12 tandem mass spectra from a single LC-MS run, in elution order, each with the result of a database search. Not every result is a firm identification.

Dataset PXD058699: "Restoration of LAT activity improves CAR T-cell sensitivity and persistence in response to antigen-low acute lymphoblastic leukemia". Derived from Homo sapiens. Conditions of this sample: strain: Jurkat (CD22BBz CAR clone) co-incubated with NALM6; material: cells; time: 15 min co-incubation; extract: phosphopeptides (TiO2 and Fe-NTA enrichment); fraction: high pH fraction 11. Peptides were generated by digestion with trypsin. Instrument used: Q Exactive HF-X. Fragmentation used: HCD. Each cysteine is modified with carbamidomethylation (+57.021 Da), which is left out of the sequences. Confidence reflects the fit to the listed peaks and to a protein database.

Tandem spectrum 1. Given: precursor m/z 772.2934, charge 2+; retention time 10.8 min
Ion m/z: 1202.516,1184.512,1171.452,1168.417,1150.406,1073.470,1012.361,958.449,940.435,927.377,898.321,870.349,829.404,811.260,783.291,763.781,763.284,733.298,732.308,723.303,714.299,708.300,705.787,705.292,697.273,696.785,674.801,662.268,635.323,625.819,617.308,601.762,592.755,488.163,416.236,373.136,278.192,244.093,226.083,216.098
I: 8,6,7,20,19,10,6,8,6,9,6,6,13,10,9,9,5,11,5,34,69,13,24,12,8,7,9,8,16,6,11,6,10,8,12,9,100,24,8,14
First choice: NEEDEGHSNSS[Phospho]PR[Label:13C(6)]
Reliability: 95%
PTMs: phosphorylation on S11 and a heavy SILAC label on R13
Molecular formula: C49[13C]6H85N20O30P
Calculated monoisotopic mass: 1542.5679 Da
Matched intensity: 57%
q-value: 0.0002
Protein match: Heterogeneous nuclear ribonucleoprotein D0 (HNRNPD, Q14103)
Residues: 73-85
Protein's organism: Homo sapiens
Marked peaks: 216.098 (a2) | 226.083 (b2-H2O) | 244.093 (b2) | 278.192 (y2) | 373.136 (b3) | 488.163 (b4) | 601.762 (y11-H3PO4++) | 635.323 (y6-H3PO4) | 723.303 (prec-H3PO4++) | 733.298 (y6) | 763.284 (prec-H2O++) | 763.781 (prec-NH3++) | 829.404 (y8-H3PO4) | 898.321 (b8) | 927.377 (y8) | 958.449 (y9-H3PO4) | 1012.361 (b9) | 1073.470 (y10-H3PO4) | 1168.417 (b11-H3PO4) | 1171.452 (y10) | 1202.516 (y11-H3PO4)

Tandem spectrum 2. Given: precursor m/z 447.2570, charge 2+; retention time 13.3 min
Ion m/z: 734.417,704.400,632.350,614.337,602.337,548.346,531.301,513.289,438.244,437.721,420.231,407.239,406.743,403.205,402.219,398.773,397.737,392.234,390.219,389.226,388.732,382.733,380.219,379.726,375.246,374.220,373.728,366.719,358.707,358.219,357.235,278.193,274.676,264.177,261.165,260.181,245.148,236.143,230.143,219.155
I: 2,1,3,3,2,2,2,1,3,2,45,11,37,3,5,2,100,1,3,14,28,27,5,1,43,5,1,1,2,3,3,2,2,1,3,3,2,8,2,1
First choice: R[Label:13C(6)]PGR[Label:13C(6)]S[Phospho]PK[Label:2H(4)]
Reliability: 30%
Lower-ranked matches: anything else, probability 70%
Marked peaks: 260.181 (b2) | 274.676 (b5-H3PO4++) | 438.244 (prec-H2O++) | 548.346 (b5-H3PO4)

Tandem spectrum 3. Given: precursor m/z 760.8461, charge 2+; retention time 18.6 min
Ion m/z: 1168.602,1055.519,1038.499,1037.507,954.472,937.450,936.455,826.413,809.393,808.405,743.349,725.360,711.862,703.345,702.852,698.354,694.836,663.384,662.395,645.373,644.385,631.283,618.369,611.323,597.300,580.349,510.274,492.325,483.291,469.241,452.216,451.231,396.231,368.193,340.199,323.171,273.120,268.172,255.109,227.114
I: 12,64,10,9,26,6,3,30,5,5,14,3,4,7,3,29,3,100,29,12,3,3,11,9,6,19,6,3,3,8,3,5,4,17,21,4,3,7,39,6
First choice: GS[Phospho]QITQQSTNQSR[Label:13C(6)]
Reliability: 99%
PTMs: phosphorylation on S2 and a heavy SILAC label on R13
Molecular formula: C49[13C]6H96N21O27P
Calculated monoisotopic mass: 1519.6723 Da
Matched intensity: 55%
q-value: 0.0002
Protein match: Cyclin-dependent kinase 9 (CDK9, P50750)
Residues: 346-358
Protein's organism: Homo sapiens
Marked peaks: 255.109 (b3-H3PO4) | 268.172 (y2) | 368.193 (b4-H3PO4) | 396.231 (y3) | 469.241 (b5-H3PO4) | 510.274 (y4) | 597.300 (b6-H3PO4) | 611.323 (y5) | 698.354 (y6) | 711.862 (prec-H3PO4++) | 725.360 (b7-H3PO4) | 808.405 (y7-H2O) | 809.393 (y7-NH3) | 826.413 (y7) | 936.455 (y8-H2O) | 937.450 (y8-NH3) | 954.472 (y8) | 1037.507 (y9-H2O) | 1038.499 (y9-NH3) | 1055.519 (y9) | 1168.602 (y10)

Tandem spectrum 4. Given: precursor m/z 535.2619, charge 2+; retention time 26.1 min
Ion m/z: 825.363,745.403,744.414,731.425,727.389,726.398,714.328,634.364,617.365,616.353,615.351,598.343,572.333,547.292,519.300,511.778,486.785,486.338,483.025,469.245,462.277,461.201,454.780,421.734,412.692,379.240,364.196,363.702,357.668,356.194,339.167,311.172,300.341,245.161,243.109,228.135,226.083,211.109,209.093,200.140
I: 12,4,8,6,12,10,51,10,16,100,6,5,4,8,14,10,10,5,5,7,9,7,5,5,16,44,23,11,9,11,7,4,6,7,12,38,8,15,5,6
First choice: LNQPGT[Phospho]PTR[Label:13C(6)]
Reliability: 98%
PTMs: phosphorylation on T6 and a heavy SILAC label on R9
Molecular formula: C35[13C]6H71N14O17P
Calculated monoisotopic mass: 1068.5061 Da
Matched intensity: 64%
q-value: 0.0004
Protein match: Dual specificity mitogen-activated protein kinase kinase 2 (MAP2K2, P36507)
Residues: 389-397
Protein's organism: Homo sapiens
Marked peaks: 200.140 (a2) | 211.109 (b2-NH3) | 228.135 (b2) | 243.109 (NQ internal) | 339.167 (b3-NH3) | 356.194 (b3) | 357.668 (y6++) | 379.240 (y3) | 412.692 (y7-H2O++) | 462.277 (y4-H3PO4) | 519.300 (y5-H3PO4) | 616.353 (y6-H3PO4) | 714.328 (y6) | 744.414 (y7-H3PO4) | 825.363 (y7-NH3)

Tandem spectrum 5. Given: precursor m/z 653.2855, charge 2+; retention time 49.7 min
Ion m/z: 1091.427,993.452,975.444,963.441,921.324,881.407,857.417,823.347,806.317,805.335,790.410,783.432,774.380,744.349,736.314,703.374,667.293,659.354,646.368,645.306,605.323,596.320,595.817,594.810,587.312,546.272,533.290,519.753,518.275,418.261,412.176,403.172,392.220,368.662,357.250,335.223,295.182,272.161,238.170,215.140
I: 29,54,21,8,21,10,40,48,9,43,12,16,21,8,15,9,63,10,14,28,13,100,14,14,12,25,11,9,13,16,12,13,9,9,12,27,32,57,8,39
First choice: TLGLSS[Phospho]PCDNR[Label:13C(6)]
Reliability: 98%
PTMs: phosphorylation on S6 and a heavy SILAC label on R11
Molecular formula: C42[13C]6H83N16O22PS
Calculated monoisotopic mass: 1304.5527 Da
Matched intensity: 40%
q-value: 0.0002
Protein match: Dual specificity protein phosphatase 6 (DUSP6, Q16828)
Residues: 346-356
Protein's organism: Homo sapiens
Marked peaks: 215.140 (b2) | 272.161 (b3) | 295.182 (y2) | 368.662 (y6-H3PO4++) | 412.176 (y7-H3PO4++) | 667.293 (y5) | 823.347 (y7-H3PO4) | 921.324 (y7) | 993.452 (y9-H3PO4) | 1091.427 (y9)

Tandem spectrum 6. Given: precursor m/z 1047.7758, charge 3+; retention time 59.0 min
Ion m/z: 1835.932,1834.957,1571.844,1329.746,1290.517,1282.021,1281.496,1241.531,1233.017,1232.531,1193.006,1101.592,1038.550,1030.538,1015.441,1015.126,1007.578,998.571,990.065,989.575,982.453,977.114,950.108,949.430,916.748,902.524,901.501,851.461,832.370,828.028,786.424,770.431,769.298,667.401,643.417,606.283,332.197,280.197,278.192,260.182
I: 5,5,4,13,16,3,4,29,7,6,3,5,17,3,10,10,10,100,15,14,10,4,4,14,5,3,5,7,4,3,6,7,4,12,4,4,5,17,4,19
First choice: ALFK[Label:2H(4)]PPEDSQDDES[Phospho]DS[Phospho]DAEEEQTTK[Label:2H(4)]R[Label:13C(6)]
Reliability: 25%
Lower-ranked matches: ALFK[Label:2H(4)]PPEDS[Phospho]QDDES[Phospho]DSDAEEEQTTK[Label:2H(4)]R[Label:13C(6)], probability 20%; ALFK[Label:2H(4)]PPEDS[Phospho]QDDESDS[Phospho]DAEEEQTTK[Label:2H(4)]R[Label:13C(6)], probability 20%; anything else, probability 35%
Too few site-determining ions to place the modification firmly.
Marked peaks under the best match: 332.197 (b3) | 643.417 (y5) | 770.431 (b7-NH3) | 901.501 (y7) | 1015.126 (prec-H3PO4+++) | 1030.538 (y8) | 1101.592 (y9) | 1290.517 (y22-H3PO4++)

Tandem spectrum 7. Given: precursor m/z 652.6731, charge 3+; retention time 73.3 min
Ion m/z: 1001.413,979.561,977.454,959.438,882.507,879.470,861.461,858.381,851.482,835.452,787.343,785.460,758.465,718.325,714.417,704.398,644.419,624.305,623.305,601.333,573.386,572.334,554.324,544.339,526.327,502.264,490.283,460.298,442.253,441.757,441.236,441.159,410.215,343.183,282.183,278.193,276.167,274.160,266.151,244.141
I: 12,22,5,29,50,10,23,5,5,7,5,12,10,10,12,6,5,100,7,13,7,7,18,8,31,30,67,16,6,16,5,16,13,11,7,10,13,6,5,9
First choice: SRPS[Phospho]PISATPPALVPETR
Reliability: 95%
PTMs: phosphorylation on S4
Molecular formula: C82H139N24O29P
Calculated monoisotopic mass: 1954.9877 Da
Matched intensity: 50%
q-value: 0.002
Protein match: F-box only protein 42 (FBXO42, Q6P3S6)
Residues: 370-387
Protein's organism: Homo sapiens
Marked peaks: 244.141 (b2) | 266.151 (PPA internal) | 276.167 (y2) | 282.183 (PAL internal) | 410.215 (b4-H3PO4) | 441.757 (y8++) | 490.283 (y9++) | 502.264 (y4) | 601.333 (y5) | 714.417 (y6) | 718.325 (b6) | 785.460 (y7) | 879.470 (b9-H3PO4) | 882.507 (y8) | 959.438 (b9-H2O) | 977.454 (b9) | 979.561 (y9)

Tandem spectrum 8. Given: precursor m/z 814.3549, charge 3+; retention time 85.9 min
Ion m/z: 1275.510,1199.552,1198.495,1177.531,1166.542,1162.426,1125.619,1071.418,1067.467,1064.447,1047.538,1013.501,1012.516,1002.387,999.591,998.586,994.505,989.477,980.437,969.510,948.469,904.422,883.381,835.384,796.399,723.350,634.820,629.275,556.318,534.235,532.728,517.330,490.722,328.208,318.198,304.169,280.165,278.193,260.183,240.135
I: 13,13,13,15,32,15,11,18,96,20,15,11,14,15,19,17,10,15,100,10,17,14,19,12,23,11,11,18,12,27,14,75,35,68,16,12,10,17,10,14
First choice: SAS[Phospho]PHDVDLCLVSPCEFEHR[Label:13C(6)]
Reliability: 75%
Lower-ranked matches: S[Phospho]ASPHDVDLCLVSPCEFEHR[Label:13C(6)], probability 10%
Too few site-determining ions to place the modification firmly.
Protein match: Microtubule-associated protein 1S (MAP1S, Q66K74)
Residues: 729-748
Protein's organism: Homo sapiens
Marked peaks under the best match: 318.198 (y2) | 490.722 (y7++) | 532.728 (b10-H3PO4++) | 534.235 (y8++) | 723.350 (y5) | 883.381 (y6) | 904.422 (b9-H3PO4) | 980.437 (y7) | 1002.387 (b9) | 1064.447 (b10-H3PO4) | 1067.467 (y8) | 1162.426 (b10) | 1166.542 (y9) | 1177.531 (b11-H3PO4) | 1275.510 (b11)

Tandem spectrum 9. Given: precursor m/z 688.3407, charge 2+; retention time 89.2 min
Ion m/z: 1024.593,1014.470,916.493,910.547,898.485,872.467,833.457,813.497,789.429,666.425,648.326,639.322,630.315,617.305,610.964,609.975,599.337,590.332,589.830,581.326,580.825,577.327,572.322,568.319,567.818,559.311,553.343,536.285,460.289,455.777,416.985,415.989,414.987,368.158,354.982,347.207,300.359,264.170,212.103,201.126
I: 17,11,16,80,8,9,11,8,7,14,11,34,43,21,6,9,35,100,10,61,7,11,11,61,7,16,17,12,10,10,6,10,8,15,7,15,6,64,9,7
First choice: SS[Phospho]PNPFITGLTR[Label:13C(6)]
Reliability: 65%
Lower-ranked matches: S[Phospho]SPNPFITGLTR[Label:13C(6)], probability 25%
Too few site-determining ions to place the modification firmly.
Protein match: Synaptojanin-1 (SYNJ1, O43426)
Residues: 1391-1402
Protein's organism: Homo sapiens
Marked peaks under the best match: 368.158 (b4-H3PO4) | 455.777 (y8++) | 553.343 (y5) | 666.425 (y6) | 813.497 (y7) | 910.547 (y8) | 1024.593 (y9)

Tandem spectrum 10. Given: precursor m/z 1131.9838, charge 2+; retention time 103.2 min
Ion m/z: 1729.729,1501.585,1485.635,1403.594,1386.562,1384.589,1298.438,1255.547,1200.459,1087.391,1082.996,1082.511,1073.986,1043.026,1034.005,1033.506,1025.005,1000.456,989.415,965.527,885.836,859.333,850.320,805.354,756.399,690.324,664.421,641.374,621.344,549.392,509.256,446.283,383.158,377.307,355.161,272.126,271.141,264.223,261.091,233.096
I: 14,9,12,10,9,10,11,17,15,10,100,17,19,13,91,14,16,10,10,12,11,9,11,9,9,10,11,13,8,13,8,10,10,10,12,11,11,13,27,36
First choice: R[Label:13C(6)]GTGQS[Phospho]DDS[Phospho]DIWDDTALIK[Label:2H(4)]
Reliability: 65%
Lower-ranked matches: R[Label:13C(6)]GT[Phospho]GQSDDS[Phospho]DIWDDTALIK[Label:2H(4)], probability 30%
Too few site-determining ions to place the modification firmly.
Protein match: Survival motor neuron protein (SMN1, Q16637)
Residues: 23-41
Protein's organism: Homo sapiens
Marked peaks under the best match: 264.223 (y2) | 377.307 (y3) | 549.392 (y5) | 664.421 (y6) | 690.324 (b7-H3PO4) | 805.354 (b8-H3PO4) | 859.333 (b15-H3PO4++) | 965.527 (y8) | 1082.996 (prec-H3PO4++) | 1087.391 (b10-H3PO4) | 1200.459 (b11-H3PO4) | 1298.438 (b11) | 1501.585 (b13-H3PO4)

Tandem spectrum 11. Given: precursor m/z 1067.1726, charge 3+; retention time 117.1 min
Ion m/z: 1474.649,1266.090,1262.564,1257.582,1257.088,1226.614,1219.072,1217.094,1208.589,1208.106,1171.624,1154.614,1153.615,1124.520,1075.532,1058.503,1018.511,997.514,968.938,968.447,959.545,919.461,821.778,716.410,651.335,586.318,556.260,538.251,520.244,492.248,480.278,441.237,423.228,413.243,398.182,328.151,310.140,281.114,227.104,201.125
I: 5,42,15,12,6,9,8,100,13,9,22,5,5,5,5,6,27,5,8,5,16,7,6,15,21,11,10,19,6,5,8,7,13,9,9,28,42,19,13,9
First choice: DLPETIPWNPTPSMGGPGT[Phospho]PDSRPPFLSR
Reliability: 60%
Lower-ranked matches: DLPETIPWNPTPS[Phospho]MGGPGTPDSRPPFLSR, probability 30%
Too few site-determining ions to place the modification firmly.
Protein match: Serine/threonine-protein kinase N1 (PKN1, Q16512)
Residues: 335-363
Protein's organism: Homo sapiens
Marked peaks under the best match: 201.125 (a2) | 227.104 (PE internal) | 310.140 (PET-H2O internal) | 328.151 (PET internal) | 398.182 (PWN internal) | 441.237 (LPET internal) | 480.278 (y8++) | 538.251 (b5-H2O) | 556.260 (b5) | 586.318 (y10++) | 651.335 (b6-H2O) | 716.410 (y6) | 919.461 (y18-H3PO4++) | 959.545 (y8) | 968.447 (y18++) | 1018.511 (y20-H3PO4++) | 1058.503 (y20-H2O++) | 1075.532 (y21-H3PO4++) | 1124.520 (y21++) | 1153.615 (y10-H2O) | 1154.614 (y10-NH3) | 1171.624 (y10) | 1217.094 (y23-H3PO4++) | 1257.088 (y23-H2O++) | 1257.582 (y23-NH3++) | 1266.090 (y23++)

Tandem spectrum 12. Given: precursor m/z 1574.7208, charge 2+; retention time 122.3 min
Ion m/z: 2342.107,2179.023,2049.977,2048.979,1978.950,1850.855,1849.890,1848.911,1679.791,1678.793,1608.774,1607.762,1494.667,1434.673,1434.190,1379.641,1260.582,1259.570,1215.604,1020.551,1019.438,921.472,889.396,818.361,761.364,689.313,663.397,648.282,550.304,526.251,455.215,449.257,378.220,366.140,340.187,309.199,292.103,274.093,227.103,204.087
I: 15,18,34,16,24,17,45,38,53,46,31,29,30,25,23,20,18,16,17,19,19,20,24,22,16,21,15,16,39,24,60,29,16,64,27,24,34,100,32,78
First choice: AIPELDAYEAEGLALDDEDVEELTAS[Phospho]QR[Label:13C(6)]
Reliability: 98%
PTMs: phosphorylation on S26 and a heavy SILAC label on R28
Molecular formula: C124[13C]6H205N32O56P
Calculated monoisotopic mass: 3147.4116 Da
Matched intensity: 56%
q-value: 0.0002
Protein match: DNA replication licensing factor MCM2 (MCM2, P49736)
Residues: 83-110
Protein's organism: Homo sapiens
Marked peaks: 309.199 (y2) | 340.187 (IPE internal) | 378.220 (y3-H3PO4) | 449.257 (y4-H3PO4) | 455.215 (PELD internal) | 526.251 (PELDA internal) | 550.304 (y5-H3PO4) | 648.282 (y5) | 663.397 (y6-H3PO4) | 689.313 (PELDAY internal) | 761.364 (y6) | 921.472 (y8-H3PO4) | 1019.438 (y8) | 1020.551 (y9-H3PO4) | 1259.570 (b12) | 1260.582 (b12 13C) | 1379.641 (y12-H3PO4) | 1494.667 (y13-H3PO4) | 1607.762 (y14-H3PO4) | 1608.774 (y14-H3PO4 13C) | 1678.793 (y15-H3PO4) | 1679.791 (y15-H3PO4 13C) | 1848.911 (y17-H3PO4) | 2048.979 (y19-H3PO4) | 2049.977 (y19-H3PO4 13C)